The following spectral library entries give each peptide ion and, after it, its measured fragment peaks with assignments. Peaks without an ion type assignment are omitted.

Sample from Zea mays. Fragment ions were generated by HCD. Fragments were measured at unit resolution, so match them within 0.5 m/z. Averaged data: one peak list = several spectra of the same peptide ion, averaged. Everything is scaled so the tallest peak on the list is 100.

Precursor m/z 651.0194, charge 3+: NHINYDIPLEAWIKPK
129.1 47 y(1)-H2O
136.2 78 immonium Y
159.1 30 immonium W
183.1 42 b(3)(2+)
235.0 24 b(2)-NH3
244.1 51 y(2)
252.0 61 b(2)
365.1 45 b(3)
372.2 37 y(3)
479.2 28 b(4)
541.4 52 y(9)(2+)
642.2 25 b(5)
671.3 23 y(5)
740.3 23 b(6)-NH3
742.4 34 y(6)
757.3 100 b(6)
758.3 41 b(6)+i
842.4 20 a(7)
870.4 75 b(7)
871.4 74 y(7)
872.4 20 y(7)+i
984.5 20 y(8)
1081.6 41 y(9)
1082.6 21 y(9)+i
Confidence: high

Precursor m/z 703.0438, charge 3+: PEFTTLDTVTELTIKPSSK
199.2 82 a(2)
227.2 100 b(2)
356.3 29 b(3)-H2O
374.2 30 b(3)
418.3 83 y(4)
453.4 27 b(8)(2+)
544.6 30 b(10)-H2O(2+)
546.5 64 y(5)
552.5 36 y(10)(2+)
659.6 39 y(6)
760.6 79 y(7)
804.4 51 b(7)
873.6 48 y(8)
941.3 43 y(17)(2+)
1002.7 26 y(9)
1103.7 61 y(10)
1104.7 29 y(10)+i
1105.7 31 b(10)
Confidence: high

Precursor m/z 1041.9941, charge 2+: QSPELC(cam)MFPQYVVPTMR
175.1 7 y(1)
198.1 8 b(2)-H2O
199.1 8 b(2)-NH3
389.2 7 y(3)-H2O
424.2 7 b(4)-H2O
425.2 15 b(4)-NH3
487.3 6 y(4)-NH3
488.3 10 y(8)-H2O(2+)
504.4 52 y(4)
505.3 12 y(4)+i
538.3 10 b(5)-NH3
555.4 9 b(5)
603.4 17 y(5)
604.4 6 y(5)+i
698.4 6 b(6)-NH3
702.5 9 y(6)
865.6 11 y(7)
1033.4 16 parent-H2O(2+)
1090.6 100 y(9)
1091.6 57 y(9)+i
1237.7 29 y(10)
1238.7 22 y(10)+i
1368.7 17 y(11)
1369.7 13 y(11)+i
1528.8 20 y(12)
1529.8 19 y(12)+i
1641.9 6 y(13)
1642.9 7 y(13)+i
Confidence: high

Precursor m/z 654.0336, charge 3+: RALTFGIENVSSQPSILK
147.2 14 y(1)
171.2 22 b(3)(2+)
260.3 14 y(2)
313.3 20 a(3)
551.5 17 b(10)(2+)
557.5 69 y(5)
558.4 17 y(5)+i
589.5 15 b(5)
646.5 91 b(6)
647.5 27 b(6)+i
731.6 38 a(7)
759.6 64 b(7)
760.5 23 b(7)+i
772.6 31 y(7)
859.6 100 y(8)
860.6 49 y(8)+i
888.6 55 b(8)
889.6 22 b(8)+i
958.7 14 y(9)
1002.6 71 b(9)
1003.6 28 b(9)+i
1072.7 14 y(10)
Confidence: high

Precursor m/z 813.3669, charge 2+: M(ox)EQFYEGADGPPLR
136.0 61 immonium Y
175.1 19 y(1)
249.2 70 a(2)
259.1 22 b(2)-H2O
277.1 39 b(2)
387.2 12 b(3)-H2O
405.2 52 b(3)
406.3 19 b(3)+i
465.3 10 y(4)-NH3
482.4 17 y(4)
539.5 100 y(5)
540.4 25 y(5)+i
552.2 18 b(4)
654.4 16 y(6)
725.6 10 y(7)
782.5 76 y(8)
783.5 15 y(8)+i
893.5 11 y(9)-H2O
911.5 53 y(9)
912.5 17 y(9)+i
1057.5 16 y(10)-NH3
1074.6 70 y(10)
1075.6 25 y(10)+i
1221.7 59 y(11)
1222.7 29 y(11)+i
1332.7 14 y(12)-NH3
1349.6 35 y(12)
1350.7 19 y(12)+i
Confidence: high